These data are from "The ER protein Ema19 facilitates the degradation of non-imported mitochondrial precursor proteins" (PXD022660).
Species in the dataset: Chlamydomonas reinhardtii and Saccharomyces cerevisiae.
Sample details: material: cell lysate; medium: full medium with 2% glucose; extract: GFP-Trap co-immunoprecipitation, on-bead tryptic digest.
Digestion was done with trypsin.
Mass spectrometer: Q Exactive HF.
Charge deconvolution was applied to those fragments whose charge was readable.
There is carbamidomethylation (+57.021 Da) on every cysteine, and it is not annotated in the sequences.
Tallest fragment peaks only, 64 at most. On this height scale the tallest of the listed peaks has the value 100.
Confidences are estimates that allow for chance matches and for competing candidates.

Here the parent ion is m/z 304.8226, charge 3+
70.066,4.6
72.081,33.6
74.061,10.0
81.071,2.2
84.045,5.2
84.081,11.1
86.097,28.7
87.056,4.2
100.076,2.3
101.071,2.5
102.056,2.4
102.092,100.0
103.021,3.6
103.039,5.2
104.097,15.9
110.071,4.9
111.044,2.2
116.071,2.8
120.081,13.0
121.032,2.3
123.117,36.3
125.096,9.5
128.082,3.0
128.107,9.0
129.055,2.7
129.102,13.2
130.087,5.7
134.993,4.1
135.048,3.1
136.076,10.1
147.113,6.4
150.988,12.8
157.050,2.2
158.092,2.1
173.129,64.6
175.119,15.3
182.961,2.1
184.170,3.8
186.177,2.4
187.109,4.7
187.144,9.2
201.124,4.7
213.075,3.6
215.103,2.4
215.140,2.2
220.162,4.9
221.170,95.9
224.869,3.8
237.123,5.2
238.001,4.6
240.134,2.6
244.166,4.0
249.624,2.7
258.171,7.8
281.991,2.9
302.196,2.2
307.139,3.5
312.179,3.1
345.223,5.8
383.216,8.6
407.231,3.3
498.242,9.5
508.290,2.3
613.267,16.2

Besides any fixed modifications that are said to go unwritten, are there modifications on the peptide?
No reportable modification.

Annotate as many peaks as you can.
y1 = 175.119, y2 = 312.179, y3 = 383.216, y4 = 498.242, y4²⁺ = 249.624, y5 = 613.267, y5²⁺ = 307.139, b2 = 201.124, y1-NH3 = 158.092, a2 = 173.129, imm V = 72.081, imm L/I = 86.097, imm H = 110.071

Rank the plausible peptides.
1) SIVDDAHR, probability 99%

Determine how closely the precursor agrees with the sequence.
Theoretical m/z = 304.8226, thus error = -0.1 ppm.

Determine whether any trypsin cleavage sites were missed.
None.